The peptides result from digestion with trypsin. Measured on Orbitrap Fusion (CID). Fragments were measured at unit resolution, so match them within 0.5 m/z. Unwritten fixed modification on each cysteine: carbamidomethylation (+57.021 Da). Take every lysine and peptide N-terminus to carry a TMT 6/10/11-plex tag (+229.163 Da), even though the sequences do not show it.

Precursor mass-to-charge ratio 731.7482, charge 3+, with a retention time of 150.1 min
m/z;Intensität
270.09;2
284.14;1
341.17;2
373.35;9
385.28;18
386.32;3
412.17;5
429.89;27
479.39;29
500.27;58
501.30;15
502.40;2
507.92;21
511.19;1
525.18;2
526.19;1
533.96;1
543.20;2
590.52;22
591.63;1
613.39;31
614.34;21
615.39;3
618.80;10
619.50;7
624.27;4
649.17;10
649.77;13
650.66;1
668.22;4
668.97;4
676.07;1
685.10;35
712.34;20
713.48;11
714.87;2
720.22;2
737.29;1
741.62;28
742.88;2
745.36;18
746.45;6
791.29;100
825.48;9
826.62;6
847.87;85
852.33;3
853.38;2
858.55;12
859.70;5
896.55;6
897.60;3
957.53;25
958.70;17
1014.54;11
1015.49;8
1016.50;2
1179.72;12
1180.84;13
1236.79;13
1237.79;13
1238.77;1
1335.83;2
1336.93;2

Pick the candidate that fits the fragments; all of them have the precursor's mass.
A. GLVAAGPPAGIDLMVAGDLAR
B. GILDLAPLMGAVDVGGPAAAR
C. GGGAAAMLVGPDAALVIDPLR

C, GGGAAAMLVGPDAALVIDPLR.

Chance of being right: 99%
Fragment ions:
- b16(2+), 791.29
- b17(2+), 847.87
- y4, 500.27
- b14(2+), 685.10
- y5, 613.39
- b9(2+), 479.39
- b15(2+), 741.62
- b8(2+), 429.89
- b9, 957.53
- y11(2+), 590.52
- b10(2+), 507.92
- y6, 712.34
- b7, 745.36
- y3, 385.28
- b9 M+1, 958.70
- y4 M+1, 501.30
- b13(2+), 649.77
- y12, 1236.79
- b8, 858.55
- y11, 1179.72
- b10, 1014.54
- y6 M+1, 713.48
- y12(2+), 618.80
- y7, 825.48
- b7(2+) or a3, 373.35
- b10 M+1, 1015.49
- y8, 896.55
- y7 M+1, 826.62
- b7 M+1, 746.45
- b8 M+1, 859.70
- y3 M+1, 386.32
- y8 M+1, 897.60
- y13 M+1, 1336.93
- y13, 1335.83
- y2-18, 270.09
- b5, 543.20